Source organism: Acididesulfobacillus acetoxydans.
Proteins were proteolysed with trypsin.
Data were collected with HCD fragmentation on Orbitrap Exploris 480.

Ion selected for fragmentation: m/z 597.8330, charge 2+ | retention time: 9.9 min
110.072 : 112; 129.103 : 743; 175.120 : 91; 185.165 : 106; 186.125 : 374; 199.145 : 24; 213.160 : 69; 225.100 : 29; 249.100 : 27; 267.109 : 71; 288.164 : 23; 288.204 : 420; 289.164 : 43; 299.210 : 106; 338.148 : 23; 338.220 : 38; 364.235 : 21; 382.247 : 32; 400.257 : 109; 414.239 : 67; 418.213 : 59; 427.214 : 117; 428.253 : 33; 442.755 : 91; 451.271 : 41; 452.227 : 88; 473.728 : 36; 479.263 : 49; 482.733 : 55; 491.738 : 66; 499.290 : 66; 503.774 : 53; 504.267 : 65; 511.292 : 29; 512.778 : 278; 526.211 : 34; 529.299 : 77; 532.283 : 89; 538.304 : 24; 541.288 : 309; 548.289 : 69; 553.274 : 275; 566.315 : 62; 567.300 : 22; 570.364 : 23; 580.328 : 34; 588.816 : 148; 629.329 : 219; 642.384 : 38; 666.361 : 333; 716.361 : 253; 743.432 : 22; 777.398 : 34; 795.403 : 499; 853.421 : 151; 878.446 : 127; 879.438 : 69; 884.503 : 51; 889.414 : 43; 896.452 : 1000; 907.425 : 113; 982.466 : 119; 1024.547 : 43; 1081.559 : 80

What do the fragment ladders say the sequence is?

The 2+ precursor at m/z 597.8330 corresponds to a neutral mass of 1193.651 Da.

y series read C-terminus first; origin at water plus a proton (19.018):
y1 175.120: +156.102 = R
y2 289.164: +114.044 = N
y3 452.227: +163.063 = Y
y4 553.274: +101.047 = T
y5 666.361: +113.087 = L/I
y6 795.403: +129.042 = E
y7 896.452: +101.049 = T
y8 1024.547: +128.095 = K
y9 1081.559: +57.012 = G
Going from the last y ion to the whole peptide (MH+): 113.10 = L/I

b ions, from the N-terminus, starting at a proton (1.007):
b ion 299.210: +298.203 = a gap, not read here
b ion 400.257: +101.047 = T
b ion 529.299: +129.042 = E
b ion 642.384: +113.085 = L/I
b ion 743.432: +101.048 = T
The whole peptide (MH+ - H2O) lies 433.22 above the last b ion, matching a gap, not read here

The peptide in the match is LGKTELTYNR, at 1193.640 Da by calculation. Telling L from I takes more than these masses.

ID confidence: very strong, 99%
Annotated peaks:
  175.120 y1 +R
  289.164 y2 +N
  452.227 y3 +Y
  553.274 y4 +T
  666.361 y5 +L
  795.403 y6 +E
  896.452 y7 +T
  1024.547 y8 +K
  512.778 y8^2
  1081.559 y9 +G
  541.288 y9^2
  299.210 b3 +LGK
  400.257 b4 +T
  529.299 b5 +E
  642.384 b6 +L
  743.432 b7 +T
  777.398 y6-H2O
  878.446 y7-H2O
  503.774 y8-H2O^2
  504.267 y8-NH3^2
  532.283 y9-H2O^2
  382.247 b4-H2O
  511.292 b5-H2O
  186.125 internal GK
Probable second peptide in the scan: VLEHSPEDIR [z=2] - b2 213.160, y2 288.204, b4 479.263, y5 629.329, y6 716.361, y7 853.421, b8 907.425, y8 982.466